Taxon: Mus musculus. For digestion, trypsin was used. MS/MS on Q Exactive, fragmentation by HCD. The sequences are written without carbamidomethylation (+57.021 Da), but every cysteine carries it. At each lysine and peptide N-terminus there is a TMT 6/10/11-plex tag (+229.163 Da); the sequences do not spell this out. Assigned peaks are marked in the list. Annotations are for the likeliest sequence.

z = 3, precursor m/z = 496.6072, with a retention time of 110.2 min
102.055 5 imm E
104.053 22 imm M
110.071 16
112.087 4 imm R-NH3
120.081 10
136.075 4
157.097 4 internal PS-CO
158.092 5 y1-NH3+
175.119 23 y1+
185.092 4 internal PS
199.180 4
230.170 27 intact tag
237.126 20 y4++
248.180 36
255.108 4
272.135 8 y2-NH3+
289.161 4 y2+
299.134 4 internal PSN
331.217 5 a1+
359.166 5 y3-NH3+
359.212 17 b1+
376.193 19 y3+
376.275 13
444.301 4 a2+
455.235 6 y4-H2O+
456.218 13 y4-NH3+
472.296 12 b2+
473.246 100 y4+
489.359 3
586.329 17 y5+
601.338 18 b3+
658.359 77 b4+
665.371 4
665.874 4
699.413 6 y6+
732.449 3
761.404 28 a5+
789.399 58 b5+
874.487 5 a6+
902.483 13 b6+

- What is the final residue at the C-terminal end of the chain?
  Arginine, i.e. R.

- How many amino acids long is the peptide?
  A total of 11 residues.

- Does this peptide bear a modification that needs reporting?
  No reportable modification.

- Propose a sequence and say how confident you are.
  - ELEGMLLPSNR	0.99

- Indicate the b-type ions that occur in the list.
  b1, b2, b3, b4, b5 and b6.

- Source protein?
  Protein OS-9 (Os9, Q8K2C7), residues 444 to 454.

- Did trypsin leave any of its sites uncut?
  Missed sites: 0.

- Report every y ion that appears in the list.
  y1, y2, y3, y4, y5 and y6.